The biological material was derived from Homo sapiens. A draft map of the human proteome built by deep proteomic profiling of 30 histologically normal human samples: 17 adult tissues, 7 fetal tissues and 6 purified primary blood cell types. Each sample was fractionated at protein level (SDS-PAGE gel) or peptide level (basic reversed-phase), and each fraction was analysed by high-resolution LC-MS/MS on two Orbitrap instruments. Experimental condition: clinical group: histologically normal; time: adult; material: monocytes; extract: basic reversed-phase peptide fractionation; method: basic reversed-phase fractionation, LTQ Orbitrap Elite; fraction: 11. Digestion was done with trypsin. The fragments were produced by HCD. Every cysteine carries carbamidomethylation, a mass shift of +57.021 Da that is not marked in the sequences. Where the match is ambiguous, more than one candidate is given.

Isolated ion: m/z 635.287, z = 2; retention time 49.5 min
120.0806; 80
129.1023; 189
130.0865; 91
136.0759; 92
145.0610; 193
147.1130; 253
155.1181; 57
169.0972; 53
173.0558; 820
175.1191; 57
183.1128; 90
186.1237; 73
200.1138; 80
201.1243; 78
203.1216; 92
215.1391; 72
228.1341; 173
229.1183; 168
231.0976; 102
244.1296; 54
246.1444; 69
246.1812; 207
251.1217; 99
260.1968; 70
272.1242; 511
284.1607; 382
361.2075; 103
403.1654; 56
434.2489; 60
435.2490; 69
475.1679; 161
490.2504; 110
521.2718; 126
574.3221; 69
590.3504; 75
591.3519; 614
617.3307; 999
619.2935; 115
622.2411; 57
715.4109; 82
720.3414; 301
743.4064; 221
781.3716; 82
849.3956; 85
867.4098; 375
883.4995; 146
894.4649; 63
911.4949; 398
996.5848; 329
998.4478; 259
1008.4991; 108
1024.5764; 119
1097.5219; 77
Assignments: 120.08 = Imm-F | 129.10 = y1-H2O | 130.09 = y1-NH3 | 145.06 = a1 | 147.11 = y1 | 173.06 = b1 | 244.13 = a2 | 246.18 = y2 | 272.12 = b2 | 361.21 = y3 | 403.17 = b3 | 475.17 = int. TEED | 490.25 = y4 | 619.29 = y5 | 720.34 = y6 | 849.40 = y7-H2O | 867.41 = y7 | 998.45 = y8 | 1097.52 = y9
Hits:
1) (carb)-EVMFTEEDVK | 0.99
Modified residues: carbamylation on the N-terminus
Molecular formula: C54H84N12O21S
Theoretical neutral mass: 1268.5595 Da
Cleavages seen: 9 of 9
Precursor neutral mass: 1268.559 Da
Order not shown by the fragments: none